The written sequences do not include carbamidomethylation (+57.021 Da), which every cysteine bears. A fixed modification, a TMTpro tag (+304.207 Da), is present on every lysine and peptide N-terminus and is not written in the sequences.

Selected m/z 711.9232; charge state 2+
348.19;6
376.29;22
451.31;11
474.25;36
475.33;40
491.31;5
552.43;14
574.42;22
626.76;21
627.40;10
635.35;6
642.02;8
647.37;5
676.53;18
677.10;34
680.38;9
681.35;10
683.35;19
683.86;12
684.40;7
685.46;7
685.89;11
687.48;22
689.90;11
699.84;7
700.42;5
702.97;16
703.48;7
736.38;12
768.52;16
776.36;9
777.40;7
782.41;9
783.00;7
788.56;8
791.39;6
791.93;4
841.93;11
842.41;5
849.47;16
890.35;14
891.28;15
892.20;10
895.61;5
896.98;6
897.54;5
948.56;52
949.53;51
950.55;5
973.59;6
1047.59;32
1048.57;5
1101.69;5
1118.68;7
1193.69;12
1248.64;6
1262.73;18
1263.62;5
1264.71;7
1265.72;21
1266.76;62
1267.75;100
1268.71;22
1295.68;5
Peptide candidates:
- AVVITGQQFR (99%)
Elemental formula: C58[13C]7H108N16[15N]2O17
Calculated monoisotopic mass: 1421.8315 Da
Mass error: +0.2 ppm
Intensity explained: 28%
Bond coverage: 8 of 9
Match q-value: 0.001
From protein: Putative sialidase (KY5_7050c, A0A291QKH3)
Position in protein: 79-88
Neutral mass: 1421.832 Da
Specificity: one end was not made by the enzyme
Order not fixed by the main ion series: G6-Q7
Marked peaks:
348.19;6 [a1]
376.29;22 [b1]
451.31;11 [n/a]
474.25;36 [n/a]
475.33;40 [b2]
491.31;5 [n/a]
552.43;14 [n/a]
574.42;22 [b3]
626.76;21 [n/a]
627.40;10 [n/a]
635.35;6 [y5]
642.02;8 [n/a]
647.37;5 [n/a]
676.53;18 [n/a]
677.10;34 [n/a]
680.38;9 [n/a]
681.35;10 [n/a]
683.35;19 [n/a]
683.86;12 [n/a]
684.40;7 [n/a]
685.46;7 [n/a]
685.89;11 [n/a]
687.48;22 [b4]
689.90;11 [n/a]
699.84;7 [n/a]
700.42;5 [n/a]
702.97;16 [p-H2O 2+]
703.48;7 [n/a]
736.38;12 [y6]
768.52;16 [n/a]
776.36;9 [n/a]
777.40;7 [n/a]
782.41;9 [n/a]
783.00;7 [n/a]
788.56;8 [b5]
791.39;6 [n/a]
791.93;4 [n/a]
841.93;11 [n/a]
842.41;5 [n/a]
849.47;16 [y7]
890.35;14 [n/a]
891.28;15 [n/a]
892.20;10 [n/a]
895.61;5 [n/a]
896.98;6 [n/a]
897.54;5 [n/a]
948.56;52 [y8]
949.53;51 [n/a]
950.55;5 [n/a]
973.59;6 [b7]
1047.59;32 [y9]
1048.57;5 [y9 13C]
1101.69;5 [b8]
1118.68;7 [n/a]
1193.69;12 [n/a]
1248.64;6 [b9]
1262.73;18 [n/a]
1263.62;5 [n/a]
1264.71;7 [n/a]
1265.72;21 [n/a]
1266.76;62 [n/a]
1267.75;100 [n/a]
1268.71;22 [n/a]
1295.68;5 [n/a]

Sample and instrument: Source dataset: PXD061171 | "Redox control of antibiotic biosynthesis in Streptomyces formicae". The biological source of the sample is Streptomyces formicae. Conditions of this sample: material: whole-cell biomass; medium: SFM agar; time: 5 days growth. Enzymatic digestion was performed using trypsin. The peptide ions were fragmented by CID; the mass spectrometer was Orbitrap Eclipse. The fragment scans are low resolution (about ±0.5 m/z).